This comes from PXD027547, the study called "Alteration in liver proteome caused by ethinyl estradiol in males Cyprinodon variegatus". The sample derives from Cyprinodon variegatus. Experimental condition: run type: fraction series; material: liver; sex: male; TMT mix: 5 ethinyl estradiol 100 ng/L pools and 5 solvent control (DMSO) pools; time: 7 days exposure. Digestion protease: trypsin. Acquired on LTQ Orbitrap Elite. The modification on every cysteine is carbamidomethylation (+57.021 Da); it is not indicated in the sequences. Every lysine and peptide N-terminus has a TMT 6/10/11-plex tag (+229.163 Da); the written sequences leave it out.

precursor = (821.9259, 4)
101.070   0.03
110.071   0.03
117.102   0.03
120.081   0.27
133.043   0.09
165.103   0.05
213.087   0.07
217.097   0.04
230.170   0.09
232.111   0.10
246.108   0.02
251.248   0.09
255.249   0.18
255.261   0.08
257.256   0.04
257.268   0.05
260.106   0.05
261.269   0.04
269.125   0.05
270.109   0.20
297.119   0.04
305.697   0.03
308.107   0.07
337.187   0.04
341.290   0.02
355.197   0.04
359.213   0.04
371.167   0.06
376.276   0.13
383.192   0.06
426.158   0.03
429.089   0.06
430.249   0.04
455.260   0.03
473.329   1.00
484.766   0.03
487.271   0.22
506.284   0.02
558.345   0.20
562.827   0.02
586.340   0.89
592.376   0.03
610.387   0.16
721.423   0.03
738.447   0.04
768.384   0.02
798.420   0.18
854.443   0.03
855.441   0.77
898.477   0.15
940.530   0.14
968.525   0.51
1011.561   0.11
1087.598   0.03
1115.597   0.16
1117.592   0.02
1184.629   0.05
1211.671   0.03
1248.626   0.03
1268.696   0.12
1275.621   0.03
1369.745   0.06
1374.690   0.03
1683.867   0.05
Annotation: 376.276 is y(1) +K, 473.329 is y(2) +P, 610.387 is y(3) +H, 305.697 is y(3)^2+, 738.447 is y(4) +Q, 898.477 is y(5) +C, 1011.561 is y(6) +L, 506.284 is y(6)^2+, 562.827 is y(7)^2+ +L, 1211.671 is y(8) +S, 1268.696 is y(9) +G, 1369.745 is y(10) +T, 1683.867 is y(14), 359.213 is b(1) +E, 430.249 is b(2) +A, 487.271 is b(3) +G, 586.340 is b(4) +V, 798.420 is b(6) +PD, 855.441 is b(7) +G, 968.525 is b(8) +L, 1115.597 is b(9) +F, 1275.621 is b(10) +C, 1374.690 is b(11) +V, 592.376 is y(3)-H2O, 721.423 is y(4)-NH3, 558.345 is a(4), 940.530 is a(8), 1087.598 is a(9), 213.087 is internal-PD, 232.111 is internal-CV-CO, 246.108 is internal-TGS, 260.106 is internal-CV, 270.109 is internal-PDG, 308.107 is internal-FC, 383.192 is internal-PDGL, 426.158 is internal-CQH, 101.070 is imm Q, 110.071 is imm H, 120.081 is imm F, 133.043 is imm C(cam), 230.170 is tag ion
Top candidate: EAGVPDGLFCVVQGGAETGSLLCQHPK
Reliability: firm
Calculated mass: 3283.6735 Da; Precursor mass error: +0.3 ppm; Protein: Aldehyde dehydrogenase 9 family, member A1a, tandem duplicate 2 (A0A3Q2CWT6); Residues: 209-235; Species: Cyprinodon variegatus; Measured neutral mass: 3283.674 Da; Stretches of unproven order: P5-D6, V12-Q13, G14-E17